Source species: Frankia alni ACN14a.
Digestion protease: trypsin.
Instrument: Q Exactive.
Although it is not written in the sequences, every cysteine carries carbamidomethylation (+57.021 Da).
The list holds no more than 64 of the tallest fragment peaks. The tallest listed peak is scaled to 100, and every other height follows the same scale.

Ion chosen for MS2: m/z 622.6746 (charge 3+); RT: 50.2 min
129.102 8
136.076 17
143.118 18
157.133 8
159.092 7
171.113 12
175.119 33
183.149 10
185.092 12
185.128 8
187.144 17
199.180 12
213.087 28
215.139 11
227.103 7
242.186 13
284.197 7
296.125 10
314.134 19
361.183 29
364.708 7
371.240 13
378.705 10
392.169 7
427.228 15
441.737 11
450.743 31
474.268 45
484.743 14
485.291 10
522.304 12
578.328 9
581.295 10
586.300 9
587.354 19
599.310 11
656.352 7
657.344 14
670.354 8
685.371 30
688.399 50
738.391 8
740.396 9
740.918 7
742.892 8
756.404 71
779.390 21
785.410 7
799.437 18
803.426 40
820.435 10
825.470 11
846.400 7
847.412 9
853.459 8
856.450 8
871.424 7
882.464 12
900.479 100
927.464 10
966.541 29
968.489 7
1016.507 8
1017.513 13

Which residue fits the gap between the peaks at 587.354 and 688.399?
The separation is 101.045, consistent with threonine (T) at residue mass 101.048.

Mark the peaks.
* 136.076 = Imm-Y
* 143.118 = a2
* 157.133 = AL-CO internal
* 171.113 = b2
* 175.119 = y1
* 185.092 = PD-CO internal
* 185.128 = AL internal
* 187.144 = LT-CO internal
* 213.087 = PD internal
* 215.139 = LT internal
* 284.197 = b3
* 296.125 = PDT-H2O internal
* 314.134 = PDT internal
* 361.183 = y3
* 378.705 = b7(2+)
* 427.228 = b8(2+)
* 441.737 = y8-H2O(2+)
* 450.743 = y8(2+)
* 474.268 = y4
* 522.304 = b5
* 587.354 = y5
* 685.371 = b6
* 688.399 = y6
* 738.391 = b7-H2O
* 756.404 = b7
* 785.410 = y7-H2O
* 803.426 = y7
* 853.459 = b8
* 882.464 = y8-H2O
* 900.479 = y8
* 966.541 = b9

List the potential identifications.
VALTHYAPIPDTLIGER (99%)

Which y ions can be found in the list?
y1, y3, y4, y5, y6, y7 and y8.

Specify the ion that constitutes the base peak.
Identity of m/z 900.479: y8 - the last 8 residues (PDTLIGER), charge 1+.

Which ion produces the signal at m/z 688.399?
m/z 688.399: y6, the last 6 residues (TLIGER), charge 1+.